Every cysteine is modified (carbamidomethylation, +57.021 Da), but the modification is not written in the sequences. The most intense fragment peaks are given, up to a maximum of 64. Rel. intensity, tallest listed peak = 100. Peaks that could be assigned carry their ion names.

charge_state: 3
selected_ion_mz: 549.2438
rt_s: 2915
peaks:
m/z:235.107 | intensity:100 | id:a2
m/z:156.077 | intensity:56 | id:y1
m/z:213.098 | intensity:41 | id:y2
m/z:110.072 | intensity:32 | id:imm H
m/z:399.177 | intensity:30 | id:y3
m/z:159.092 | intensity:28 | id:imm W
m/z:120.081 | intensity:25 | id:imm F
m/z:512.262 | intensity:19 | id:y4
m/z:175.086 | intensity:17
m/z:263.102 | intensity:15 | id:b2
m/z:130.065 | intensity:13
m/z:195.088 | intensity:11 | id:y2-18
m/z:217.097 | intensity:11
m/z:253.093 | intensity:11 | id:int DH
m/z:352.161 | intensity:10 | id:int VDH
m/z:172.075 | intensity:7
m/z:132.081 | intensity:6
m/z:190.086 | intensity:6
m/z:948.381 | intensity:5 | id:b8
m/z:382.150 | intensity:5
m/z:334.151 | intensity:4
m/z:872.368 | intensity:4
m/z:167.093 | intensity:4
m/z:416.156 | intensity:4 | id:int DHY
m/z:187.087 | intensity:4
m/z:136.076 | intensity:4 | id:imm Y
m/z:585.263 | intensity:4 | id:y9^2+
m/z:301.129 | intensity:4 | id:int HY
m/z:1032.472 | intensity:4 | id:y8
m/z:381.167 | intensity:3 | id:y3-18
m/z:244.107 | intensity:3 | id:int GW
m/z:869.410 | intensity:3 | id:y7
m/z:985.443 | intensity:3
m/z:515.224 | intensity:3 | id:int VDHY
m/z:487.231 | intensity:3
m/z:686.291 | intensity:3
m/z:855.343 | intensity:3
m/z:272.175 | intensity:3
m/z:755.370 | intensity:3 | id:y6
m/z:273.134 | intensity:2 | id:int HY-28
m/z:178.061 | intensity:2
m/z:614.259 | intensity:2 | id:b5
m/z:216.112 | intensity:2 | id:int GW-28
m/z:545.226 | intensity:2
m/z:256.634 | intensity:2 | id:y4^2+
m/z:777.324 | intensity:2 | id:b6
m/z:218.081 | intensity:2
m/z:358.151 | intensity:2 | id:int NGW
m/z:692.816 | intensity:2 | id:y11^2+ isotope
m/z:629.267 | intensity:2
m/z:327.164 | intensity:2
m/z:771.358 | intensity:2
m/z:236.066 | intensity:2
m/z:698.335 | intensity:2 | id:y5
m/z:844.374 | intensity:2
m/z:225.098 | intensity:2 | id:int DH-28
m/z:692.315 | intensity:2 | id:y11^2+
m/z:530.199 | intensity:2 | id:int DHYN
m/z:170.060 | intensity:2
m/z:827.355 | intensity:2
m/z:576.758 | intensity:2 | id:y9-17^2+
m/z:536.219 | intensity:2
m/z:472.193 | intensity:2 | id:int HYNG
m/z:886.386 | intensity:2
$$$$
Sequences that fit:
1) DFVDHYNGWIWGH | near certain, 99%
Modifications: none; Formula: C79H96N20O20; From protein: Lactosylceramide 4-alpha-galactosyltransferase (A4GALT, Q9NPC4); Residues the ladder does not order: D1-F2, V3-D4

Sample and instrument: Sampled organism(s): Homo sapiens. Method used for fragmentation: HCD.